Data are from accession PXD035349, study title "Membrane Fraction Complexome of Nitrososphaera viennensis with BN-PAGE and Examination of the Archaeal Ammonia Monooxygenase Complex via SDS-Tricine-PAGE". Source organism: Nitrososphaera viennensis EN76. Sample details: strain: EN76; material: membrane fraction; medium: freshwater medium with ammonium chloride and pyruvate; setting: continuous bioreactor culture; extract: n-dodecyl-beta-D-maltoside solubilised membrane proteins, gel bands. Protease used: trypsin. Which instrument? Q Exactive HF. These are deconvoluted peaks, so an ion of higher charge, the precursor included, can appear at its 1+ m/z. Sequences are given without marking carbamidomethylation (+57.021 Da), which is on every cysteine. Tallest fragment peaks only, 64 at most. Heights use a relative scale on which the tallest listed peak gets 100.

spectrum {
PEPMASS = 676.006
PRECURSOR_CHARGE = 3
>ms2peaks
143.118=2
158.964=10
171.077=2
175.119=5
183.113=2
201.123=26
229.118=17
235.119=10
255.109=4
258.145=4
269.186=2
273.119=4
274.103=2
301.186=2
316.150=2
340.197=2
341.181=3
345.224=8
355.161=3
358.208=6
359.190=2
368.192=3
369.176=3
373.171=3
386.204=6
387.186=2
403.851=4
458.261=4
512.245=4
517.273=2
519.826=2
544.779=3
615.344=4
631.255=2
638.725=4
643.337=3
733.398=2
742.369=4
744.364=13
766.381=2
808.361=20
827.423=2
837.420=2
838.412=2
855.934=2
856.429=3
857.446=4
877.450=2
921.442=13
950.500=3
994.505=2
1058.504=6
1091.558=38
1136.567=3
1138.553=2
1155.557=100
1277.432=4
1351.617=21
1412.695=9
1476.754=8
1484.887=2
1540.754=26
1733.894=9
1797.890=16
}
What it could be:
  VESGLGASGIPHIGSM[+15.9949]GDAVR [0.99]
PTMs: oxidation on M16; Chemical formula: C84H140N26O30S; Calculated monoisotopic mass: 2024.9949 Da; Matched intensity: 75%; Source protein: Lysine--tRNA ligase (lysS, A0A060HGF0); Position in protein: 44-64; Precursor neutral mass: 2024.996 Da; Order taken from the database: V1-E2, S8-I10, G14-M16, G17-D18, A19-V20
Fragment annotation: y(11) at 1155.56 | y(11)-CH4SO at 1091.56 | a(2) at 201.12 | y(16) at 1540.75 | y(8) at 808.36 | b(2) at 229.12 | y(19) at 1797.89 | y(8)-CH4SO at 744.36 | y(9) at 921.44 | internal-PH at 235.12 | y(14) at 1412.70 | y(19)-CH4SO at 1733.89 | y(3) at 345.22 | y(16)-CH4SO at 1476.75 | y(10) at 1058.50 | y(1) at 175.12 | internal-GASG at 273.12 | y(9)-CH4SO at 857.45 | internal-SGL at 258.15 | y(15)++ at 742.37 | y(18)++ 13C at 856.43 | b(4) at 373.17 | b(11)-H2O at 950.50 | b(4)-H2O at 355.16 | internal-ESG at 274.10 | b(3) at 316.15 | y(17)++ at 827.42 | y(18)++ at 855.93 | y(5) at 517.27 | y(10)-CH4SO at 994.51 | internal-ESGL at 387.19